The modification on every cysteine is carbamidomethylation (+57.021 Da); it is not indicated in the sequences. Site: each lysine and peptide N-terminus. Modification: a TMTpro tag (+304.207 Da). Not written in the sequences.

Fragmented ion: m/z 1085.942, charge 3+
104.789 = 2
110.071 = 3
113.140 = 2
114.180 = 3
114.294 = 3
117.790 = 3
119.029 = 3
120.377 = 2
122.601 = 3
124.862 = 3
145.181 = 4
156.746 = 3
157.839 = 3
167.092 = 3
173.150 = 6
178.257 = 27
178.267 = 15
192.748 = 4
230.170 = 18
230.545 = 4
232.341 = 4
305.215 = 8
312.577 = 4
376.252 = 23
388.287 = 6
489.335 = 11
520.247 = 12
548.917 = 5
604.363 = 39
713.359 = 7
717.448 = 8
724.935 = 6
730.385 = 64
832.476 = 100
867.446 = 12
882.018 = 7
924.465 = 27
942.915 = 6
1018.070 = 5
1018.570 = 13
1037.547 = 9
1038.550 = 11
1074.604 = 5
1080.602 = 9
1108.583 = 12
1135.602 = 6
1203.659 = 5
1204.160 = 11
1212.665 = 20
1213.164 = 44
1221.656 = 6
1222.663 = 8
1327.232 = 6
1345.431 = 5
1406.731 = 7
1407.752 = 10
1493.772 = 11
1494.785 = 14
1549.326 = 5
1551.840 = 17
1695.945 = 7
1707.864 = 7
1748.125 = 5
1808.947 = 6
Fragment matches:
- 832.476: b5
- 730.385: y8
- 1213.164: y23++ iso1
- 604.363: b3
- 924.465: y10
- 376.252: b1
- 1212.665: y23++
- 1494.785: y17 iso1
- 520.247: y6
- 867.446: y9
- 1108.583: y12
- 1204.160: y23-NH3++
- 489.335: b2
- 1493.772: y17
- 1038.550: y11 iso1
- 1037.547: y11
- 305.215: tag ion
- 717.448: b4
- 882.018: b11++
- 713.359: y8-NH3
- 724.935: b8++
- 1074.604: b16++
- 1203.659: y13-H2O
- 1018.070: b15++
- 110.071: imm. H
Peptide candidates:
  ALDLDPSKTNVSGGAIALGHPLGGSGSR (99%)
Molecular formula: C128[13C]14H237N37[15N]4O45
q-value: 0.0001
Protein: 3-ketoacyl-CoA thiolase, mitochondrial (Acaa2, Q8BWT1)
Protein positions: 333-360
Organism: Mus musculus

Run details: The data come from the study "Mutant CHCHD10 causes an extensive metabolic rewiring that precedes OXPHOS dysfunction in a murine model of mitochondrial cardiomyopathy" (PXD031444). The sample under study is from Mus musculus. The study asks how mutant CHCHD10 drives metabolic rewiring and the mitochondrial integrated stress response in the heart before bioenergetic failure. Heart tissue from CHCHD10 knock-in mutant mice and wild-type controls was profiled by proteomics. Experimental condition: material: heart. Proteolysis was carried out with trypsin. The spectra come from Orbitrap Fusion Lumos, and fragmentation was by HCD.